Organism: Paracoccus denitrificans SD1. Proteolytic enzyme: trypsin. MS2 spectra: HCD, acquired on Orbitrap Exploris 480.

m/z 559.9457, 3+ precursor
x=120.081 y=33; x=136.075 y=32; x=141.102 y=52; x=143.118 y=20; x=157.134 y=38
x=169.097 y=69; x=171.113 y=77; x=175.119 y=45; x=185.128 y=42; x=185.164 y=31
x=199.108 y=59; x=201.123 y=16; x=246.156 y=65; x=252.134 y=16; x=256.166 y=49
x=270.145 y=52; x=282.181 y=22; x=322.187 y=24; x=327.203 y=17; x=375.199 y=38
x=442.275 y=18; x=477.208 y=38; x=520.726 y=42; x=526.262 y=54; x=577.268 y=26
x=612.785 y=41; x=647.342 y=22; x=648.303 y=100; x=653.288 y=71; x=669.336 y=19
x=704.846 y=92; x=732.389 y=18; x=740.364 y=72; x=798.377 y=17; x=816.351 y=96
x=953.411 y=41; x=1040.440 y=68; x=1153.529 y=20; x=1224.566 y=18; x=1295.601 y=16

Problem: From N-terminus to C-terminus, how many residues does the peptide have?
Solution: Residue count: 15.

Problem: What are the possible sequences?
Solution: TPALAALSHYYDEAR
Assignment confidence: near certain, 99%

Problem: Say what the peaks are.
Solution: 175.119 [y1], 246.156 [y2], 375.199 [y3], 653.288 [y5], 816.351 [y6], 953.411 [y7], 477.208 [y7++], 1040.440 [y8], 520.726 [y8++], 1153.529 [y9], 577.268 [y9++], 1224.566 [y10], 612.785 [y10++], 1295.601 [y11], 648.303 [y11++], 704.846 [y12++], 740.364 [y13++], 526.262 [y14+++], 199.108 [b2], 270.145 [b3], 252.134 [b3-H2O], 171.113 [a2], 141.102 [PA-CO internal], 157.134 [AL-CO internal], 169.097 [PA internal], 185.128 [AL internal], 201.123 [LS internal], 256.166 [ALA internal], 282.181 [PAL internal], 327.203 [ALAA internal], 136.075 [immonium Y]